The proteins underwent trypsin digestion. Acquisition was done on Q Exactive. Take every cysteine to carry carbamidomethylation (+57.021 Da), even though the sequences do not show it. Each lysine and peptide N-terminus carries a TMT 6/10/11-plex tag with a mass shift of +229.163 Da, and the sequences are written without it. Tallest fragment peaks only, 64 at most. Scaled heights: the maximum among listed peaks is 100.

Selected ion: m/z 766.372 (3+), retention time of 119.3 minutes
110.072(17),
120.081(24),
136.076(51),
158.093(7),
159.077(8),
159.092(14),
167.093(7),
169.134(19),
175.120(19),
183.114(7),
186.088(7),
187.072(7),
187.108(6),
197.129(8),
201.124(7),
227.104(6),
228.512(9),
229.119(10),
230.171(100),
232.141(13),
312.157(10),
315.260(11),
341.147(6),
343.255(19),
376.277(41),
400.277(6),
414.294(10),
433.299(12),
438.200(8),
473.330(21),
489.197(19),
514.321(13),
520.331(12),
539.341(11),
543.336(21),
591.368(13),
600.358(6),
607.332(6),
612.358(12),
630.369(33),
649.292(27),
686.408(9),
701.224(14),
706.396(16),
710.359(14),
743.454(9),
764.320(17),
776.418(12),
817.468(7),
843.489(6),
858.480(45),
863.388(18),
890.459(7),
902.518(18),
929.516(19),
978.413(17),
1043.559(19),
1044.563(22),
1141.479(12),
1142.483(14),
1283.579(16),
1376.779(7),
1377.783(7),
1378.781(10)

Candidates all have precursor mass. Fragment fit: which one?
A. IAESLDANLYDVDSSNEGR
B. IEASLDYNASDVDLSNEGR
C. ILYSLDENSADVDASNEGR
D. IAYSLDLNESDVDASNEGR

The answer is A, IAESLDANLYDVDSSNEGR. b and y ions matched: 15 for A, 7 for B, 3 for C and 4 for D.

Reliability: almost certain
Identified fragments: 136.076 (Imm-Y) | 158.093 (y1-NH3) | 175.120 (y1) | 230.171 (tag ion) | 232.141 (y2) | 315.260 (a1) | 343.255 (b1) | 414.294 (b2) | 543.336 (b3) | 612.358 (b4-H2O) | 630.369 (b4) | 649.292 (y6) | 743.454 (b5) | 764.320 (y7) | 858.480 (b6) | 863.388 (y8) | 929.516 (b7) | 978.413 (y9) | 1043.559 (b8) | 1044.563 (b8 isotope) | 1141.479 (y10) | 1142.483 (y10 isotope)